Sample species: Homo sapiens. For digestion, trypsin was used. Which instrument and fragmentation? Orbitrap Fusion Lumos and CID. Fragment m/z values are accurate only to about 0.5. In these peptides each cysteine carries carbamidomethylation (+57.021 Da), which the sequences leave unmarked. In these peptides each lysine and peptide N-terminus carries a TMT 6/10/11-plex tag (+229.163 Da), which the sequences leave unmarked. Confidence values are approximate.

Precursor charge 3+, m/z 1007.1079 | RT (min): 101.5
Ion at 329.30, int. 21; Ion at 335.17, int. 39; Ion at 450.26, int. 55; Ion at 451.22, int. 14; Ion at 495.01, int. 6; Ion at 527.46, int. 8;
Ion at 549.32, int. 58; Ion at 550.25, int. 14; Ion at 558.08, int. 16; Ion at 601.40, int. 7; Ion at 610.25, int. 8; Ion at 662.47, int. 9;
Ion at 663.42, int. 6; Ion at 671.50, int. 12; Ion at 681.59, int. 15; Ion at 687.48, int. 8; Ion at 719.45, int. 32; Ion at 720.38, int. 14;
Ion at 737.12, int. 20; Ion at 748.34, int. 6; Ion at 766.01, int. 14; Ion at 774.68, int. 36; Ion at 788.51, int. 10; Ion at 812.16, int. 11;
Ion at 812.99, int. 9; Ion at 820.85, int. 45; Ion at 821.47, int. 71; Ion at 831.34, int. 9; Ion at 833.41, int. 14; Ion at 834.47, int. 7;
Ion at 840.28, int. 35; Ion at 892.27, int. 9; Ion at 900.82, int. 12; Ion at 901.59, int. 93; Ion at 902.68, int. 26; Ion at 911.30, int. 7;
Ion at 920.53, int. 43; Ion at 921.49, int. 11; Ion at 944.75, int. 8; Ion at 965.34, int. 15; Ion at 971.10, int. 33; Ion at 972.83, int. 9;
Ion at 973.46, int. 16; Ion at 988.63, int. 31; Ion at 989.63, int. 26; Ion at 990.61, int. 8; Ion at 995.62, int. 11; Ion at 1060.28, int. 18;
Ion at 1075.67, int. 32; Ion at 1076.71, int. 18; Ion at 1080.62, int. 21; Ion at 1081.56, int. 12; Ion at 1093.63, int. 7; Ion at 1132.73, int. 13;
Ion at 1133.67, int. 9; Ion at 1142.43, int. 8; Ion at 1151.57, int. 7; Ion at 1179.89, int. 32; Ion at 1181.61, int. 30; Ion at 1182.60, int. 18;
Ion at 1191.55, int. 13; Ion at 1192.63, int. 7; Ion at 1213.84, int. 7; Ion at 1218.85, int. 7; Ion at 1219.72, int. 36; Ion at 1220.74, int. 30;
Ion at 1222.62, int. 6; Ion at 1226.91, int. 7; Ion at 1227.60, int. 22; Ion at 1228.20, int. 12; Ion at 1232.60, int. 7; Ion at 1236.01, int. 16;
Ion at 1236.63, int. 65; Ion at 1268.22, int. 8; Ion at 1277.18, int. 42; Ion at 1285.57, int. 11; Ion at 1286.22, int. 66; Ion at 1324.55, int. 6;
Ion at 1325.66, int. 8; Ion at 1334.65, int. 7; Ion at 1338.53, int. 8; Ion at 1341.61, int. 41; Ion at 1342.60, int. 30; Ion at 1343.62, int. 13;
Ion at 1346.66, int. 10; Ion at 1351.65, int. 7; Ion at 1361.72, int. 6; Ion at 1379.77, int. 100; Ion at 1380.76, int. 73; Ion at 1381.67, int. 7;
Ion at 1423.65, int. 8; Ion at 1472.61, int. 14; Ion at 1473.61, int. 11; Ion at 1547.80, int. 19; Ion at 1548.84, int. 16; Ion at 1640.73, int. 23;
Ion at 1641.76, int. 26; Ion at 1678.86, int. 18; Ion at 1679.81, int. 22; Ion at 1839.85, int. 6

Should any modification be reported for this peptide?
Modifications to report: none.

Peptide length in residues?
It has 25 residues.

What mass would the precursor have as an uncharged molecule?
Multiplying (m/z − 1.00728) by 3 gives a neutral mass of 3018.302 Da.

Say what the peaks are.
y2 335.17
y3 450.26
y4 549.32
y5 662.47
y6 719.45
y7 833.41
y8 920.53
y9 1080.62
y10 1181.61
y11 1341.61
y11 2+ 671.50
y12 1472.61
y12 2+ 737.12
y14 1640.73
y14 2+ 820.85
y15 2+ 900.82
y16 2+ 944.75
y17 2+ 972.83
y19 2+ 1060.28
b1 329.30
b3 527.46
b4 687.48
b5 788.51
b6 901.59
b7 988.63
b7 2+ 495.01
b8 1075.67
b9 1132.73
b10 1219.72
b11 1379.77
b13 1547.80
b13 2+ 774.68
b14 1678.86
b14 2+ 840.28
b20 2+ 1179.89
b21 2+ 1236.01
b22 2+ 1285.57
y11-NH3 1324.55
y14-H2O 2+ 812.16
b11-H2O 1361.72
a11 1351.65
y3 iso1 451.22
y4 iso1 550.25
y6 iso1 720.38
y7 iso1 834.47
b6 iso1 902.68
y8 iso1 921.49
b8 iso1 1076.71
y9 iso1 1081.56
b9 iso1 1133.67
y10 iso1 1182.60
b10 iso1 1220.74
y11 iso1 1342.60
b11 iso1 1380.76
y12 iso1 1473.61
b13 iso1 1548.84
y14 iso1 1641.76
b14 iso1 1679.81

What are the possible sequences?
VPTCTLSSGSCPAMCTCSNGIVDCR (confident, 99%)

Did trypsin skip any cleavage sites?
Missed sites: 0.

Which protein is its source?
Slit homolog 1 protein (SLIT1, O75093), residues 272 to 296.